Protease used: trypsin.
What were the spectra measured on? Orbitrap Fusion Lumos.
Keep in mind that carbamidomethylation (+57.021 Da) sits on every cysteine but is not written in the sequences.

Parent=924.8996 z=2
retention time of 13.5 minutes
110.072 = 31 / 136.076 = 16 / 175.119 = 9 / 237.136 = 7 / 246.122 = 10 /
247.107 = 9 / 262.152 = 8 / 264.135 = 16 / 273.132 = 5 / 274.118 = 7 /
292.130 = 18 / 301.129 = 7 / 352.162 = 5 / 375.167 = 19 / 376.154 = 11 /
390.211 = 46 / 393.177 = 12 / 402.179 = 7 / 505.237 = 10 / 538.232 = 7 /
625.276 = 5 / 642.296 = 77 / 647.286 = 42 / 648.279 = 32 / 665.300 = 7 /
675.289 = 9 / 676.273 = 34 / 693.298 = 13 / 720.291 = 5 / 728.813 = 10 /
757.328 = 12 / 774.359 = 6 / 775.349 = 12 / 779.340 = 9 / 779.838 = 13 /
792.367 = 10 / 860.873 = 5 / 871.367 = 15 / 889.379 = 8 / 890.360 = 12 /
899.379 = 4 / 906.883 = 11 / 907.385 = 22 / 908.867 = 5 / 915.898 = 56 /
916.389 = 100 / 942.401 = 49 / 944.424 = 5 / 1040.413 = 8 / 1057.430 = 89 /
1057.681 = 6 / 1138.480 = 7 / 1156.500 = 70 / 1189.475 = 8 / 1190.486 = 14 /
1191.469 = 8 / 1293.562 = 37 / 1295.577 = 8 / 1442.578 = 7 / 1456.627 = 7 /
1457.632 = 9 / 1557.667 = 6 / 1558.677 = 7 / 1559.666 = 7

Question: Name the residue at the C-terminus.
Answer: Arginine (R)

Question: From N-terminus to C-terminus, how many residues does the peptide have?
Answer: 15 residues.

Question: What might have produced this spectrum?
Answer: QYTYHVDANDHDQSR (confidence 99%)

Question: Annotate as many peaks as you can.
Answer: y1 (175.119), y2 (262.152), y3 (390.211), y4 (505.237), y5 (642.296), y6 (757.328), y7 (871.367), y8 (942.401), y9 (1057.430), y10 (1156.500), y11 (1293.562), y11++ (647.286), y12 (1456.627), y12++ (728.813), y13 (1557.667), y13++ (779.340), y14++ (860.873), b2 (292.130), b3 (393.177), b5 (693.298), b6 (792.367), b7 (907.385), y5-NH3 (625.276), y9-NH3 (1040.413), y10-H2O (1138.480), b2-H2O (274.118), b3-H2O (375.167), b3-NH3 (376.154), b4-H2O (538.232), b5-H2O (675.289), b5-NH3 (676.273), b6-H2O (774.359), b6-NH3 (775.349), b7-H2O (889.379), b7-NH3 (890.360), b10-NH3 (1190.486), b12-NH3 (1442.578), a2 (264.135), parent-H2O++ (915.898), parent-NH3++ (916.389), int HV (237.136), int YH (301.129), int HVD (352.162), int TYH (402.179), H immonium (110.072), Y immonium (136.076), y13++ isotope (779.838), y12 isotope (1457.632), y13 isotope (1558.677)

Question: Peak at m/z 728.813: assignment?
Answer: The signal at m/z 728.813 is annotated y12++: the last 12 residues (YHVDANDHDQSR), charge 2+.

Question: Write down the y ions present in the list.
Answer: y1, y2, y3, y4, y5, y6, y7, y8, y9, y10, y11, y12, y13 and y14.